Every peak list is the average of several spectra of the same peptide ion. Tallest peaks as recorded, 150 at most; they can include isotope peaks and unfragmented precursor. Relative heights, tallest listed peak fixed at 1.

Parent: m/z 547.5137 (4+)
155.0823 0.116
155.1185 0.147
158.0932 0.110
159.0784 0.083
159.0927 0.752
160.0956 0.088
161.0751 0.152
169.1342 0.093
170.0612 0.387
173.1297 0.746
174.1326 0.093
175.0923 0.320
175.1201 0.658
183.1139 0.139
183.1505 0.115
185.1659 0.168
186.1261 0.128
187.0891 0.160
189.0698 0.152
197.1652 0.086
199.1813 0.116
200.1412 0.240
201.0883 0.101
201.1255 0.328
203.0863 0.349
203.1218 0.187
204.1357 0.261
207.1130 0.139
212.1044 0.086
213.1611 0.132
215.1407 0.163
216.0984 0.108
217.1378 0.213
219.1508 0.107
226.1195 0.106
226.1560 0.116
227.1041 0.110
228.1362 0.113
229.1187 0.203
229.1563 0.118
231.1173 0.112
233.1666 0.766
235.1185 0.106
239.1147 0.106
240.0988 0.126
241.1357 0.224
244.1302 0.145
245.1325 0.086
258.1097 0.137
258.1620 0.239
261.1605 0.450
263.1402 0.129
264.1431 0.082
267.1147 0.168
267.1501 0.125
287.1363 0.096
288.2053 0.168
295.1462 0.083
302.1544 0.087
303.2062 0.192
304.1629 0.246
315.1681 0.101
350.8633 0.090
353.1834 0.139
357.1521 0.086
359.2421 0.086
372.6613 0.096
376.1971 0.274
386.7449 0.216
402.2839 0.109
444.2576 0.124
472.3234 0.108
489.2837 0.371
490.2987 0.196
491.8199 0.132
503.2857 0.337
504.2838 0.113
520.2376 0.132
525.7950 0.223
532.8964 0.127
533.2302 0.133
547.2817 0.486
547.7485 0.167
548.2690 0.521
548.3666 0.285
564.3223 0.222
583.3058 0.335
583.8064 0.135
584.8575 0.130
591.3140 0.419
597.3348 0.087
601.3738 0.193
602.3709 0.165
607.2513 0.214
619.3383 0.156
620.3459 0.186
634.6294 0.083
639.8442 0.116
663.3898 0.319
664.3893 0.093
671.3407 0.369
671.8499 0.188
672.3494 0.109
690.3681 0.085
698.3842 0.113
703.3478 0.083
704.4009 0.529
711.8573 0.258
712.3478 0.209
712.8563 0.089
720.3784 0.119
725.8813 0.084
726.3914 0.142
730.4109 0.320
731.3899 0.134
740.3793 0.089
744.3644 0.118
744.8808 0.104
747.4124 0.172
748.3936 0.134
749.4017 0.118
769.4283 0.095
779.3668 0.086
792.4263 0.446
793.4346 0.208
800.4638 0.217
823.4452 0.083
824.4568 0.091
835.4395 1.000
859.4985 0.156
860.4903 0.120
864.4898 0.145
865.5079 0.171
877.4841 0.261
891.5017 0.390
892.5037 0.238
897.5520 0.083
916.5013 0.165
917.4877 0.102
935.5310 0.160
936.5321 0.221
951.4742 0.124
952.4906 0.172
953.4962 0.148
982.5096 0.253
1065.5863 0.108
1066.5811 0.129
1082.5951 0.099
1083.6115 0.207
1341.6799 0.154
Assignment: WVMYEHPETHFEELALR
Confidence: confident, 99%
Mods: none; Molecular formula: C101H143N25O28S; Calculated mass: 2186.0255 Da; Share of listed intensity explained: 15%; Source protein: Bifunctional aldehyde-alcohol dehydrogenase AdhE (adhE, P0A9Q7); Location: 556-572; Species: Escherichia coli; Order taken from the database: W1-V2, M3-H6, P7-H10
Fragment assignments: 158.0932 (y1-NH3), 159.0927 (imm W), 160.0956 (imm W iso1), 175.1201 (y1), 258.1620 (a2), 288.2053 (y2), 359.2421 (y3), 472.3234 (y4), 601.3738 (y5), 634.6294 (y15^3), 671.3407 (y11^2), 671.8499 (y11^2 iso1), 672.3494 (y11^2 iso2), 730.4109 (y6), 859.4985 (y7-H2O), 860.4903 (y7-H2O iso1), 877.4841 (y7), 951.4742 (y15^2), 1341.6799 (y11)

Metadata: The analysed material came from Escherichia coli. Fragmentation: HCD.